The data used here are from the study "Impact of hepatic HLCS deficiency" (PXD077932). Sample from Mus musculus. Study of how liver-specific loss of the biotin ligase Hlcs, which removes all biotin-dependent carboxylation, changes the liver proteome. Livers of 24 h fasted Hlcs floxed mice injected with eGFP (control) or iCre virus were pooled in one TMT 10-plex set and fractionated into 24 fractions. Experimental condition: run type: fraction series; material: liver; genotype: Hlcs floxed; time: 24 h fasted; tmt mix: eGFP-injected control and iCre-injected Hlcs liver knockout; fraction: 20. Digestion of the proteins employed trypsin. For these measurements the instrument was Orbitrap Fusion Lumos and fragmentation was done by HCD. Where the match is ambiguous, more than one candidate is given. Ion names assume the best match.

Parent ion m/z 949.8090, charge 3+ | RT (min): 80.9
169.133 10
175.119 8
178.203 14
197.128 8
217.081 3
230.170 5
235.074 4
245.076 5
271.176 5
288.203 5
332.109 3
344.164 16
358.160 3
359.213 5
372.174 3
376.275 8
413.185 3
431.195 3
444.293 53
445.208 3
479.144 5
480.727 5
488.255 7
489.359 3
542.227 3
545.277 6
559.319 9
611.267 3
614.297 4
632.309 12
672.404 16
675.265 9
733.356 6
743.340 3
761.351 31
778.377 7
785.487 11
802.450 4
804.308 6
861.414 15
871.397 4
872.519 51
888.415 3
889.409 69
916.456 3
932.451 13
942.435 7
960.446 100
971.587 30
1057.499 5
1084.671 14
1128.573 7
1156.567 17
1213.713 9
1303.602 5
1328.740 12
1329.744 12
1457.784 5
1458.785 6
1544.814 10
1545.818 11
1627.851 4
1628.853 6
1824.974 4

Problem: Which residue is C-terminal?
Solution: Arginine, symbol R.

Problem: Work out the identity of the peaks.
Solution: y1+ +R = 175.119, y2+ +L = 288.203, y4+ +GV = 444.293, y5+ +D = 559.319, y6+ +I = 672.404, y7+ +I = 785.487, y8+ +S = 872.519, y9+ +V = 971.587, y10+ +L = 1084.671, y11+ +E = 1213.713, y12+ +D = 1328.740, y13+ +E = 1457.784, y14+ +S = 1544.814, b1+ +(+229.16)-E = 359.213, b2+ +E = 488.255, b3+ +G = 545.277, b4+ +S = 632.309, b5+ +E = 761.351, b6+ +Q = 889.409, b7+ +A = 960.446, b8+ +P = 1057.499, b9+ +V = 1156.567, b10+ +M(+15.99) = 1303.602, y2-NH3+ = 271.176, y15-CH4SO+ = 1627.851, b4-H2O+ = 614.297, b5-H2O+ = 743.340, b6-H2O+ = 871.397, b7-H2O+ = 942.435, a5+ = 733.356, a6+ = 861.414, a7+ = 932.451, a9+ = 1128.573, internal-PV-CO = 169.133, internal-PV = 197.128, internal-SE = 217.081, internal-M(+15.99)S = 235.074, internal-ED = 245.076, internal-SED = 332.109, internal-PVM(+15.99) = 344.164, internal-DEL = 358.160, internal-PVM(+15.99)S = 431.195, internal-M(+15.99)SED = 479.144, internal-PVM(+15.99)SED = 675.265, whole tag = 230.170, y12+ isotope = 1329.744, y13+ isotope = 1458.785, y14+ isotope = 1545.818, y15-CH4SO+ isotope = 1628.853

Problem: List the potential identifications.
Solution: (+229.16)-EEGSEQAPVM(+15.99)SEDELVSIIDGVLR
Confidence: almost certain
Not ruled out: none

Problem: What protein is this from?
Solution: Multiple coagulation factor deficiency protein 2 homolog (Mcfd2, Q8K5B2), residues 102 to 125.

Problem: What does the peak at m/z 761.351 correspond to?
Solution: m/z 761.351 is due to b5+, that is, the first 5 residues (EEGSE), charge 1+.

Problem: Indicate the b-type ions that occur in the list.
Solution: b1, b2, b3, b4, b5, b6, b7, b8, b9 and b10.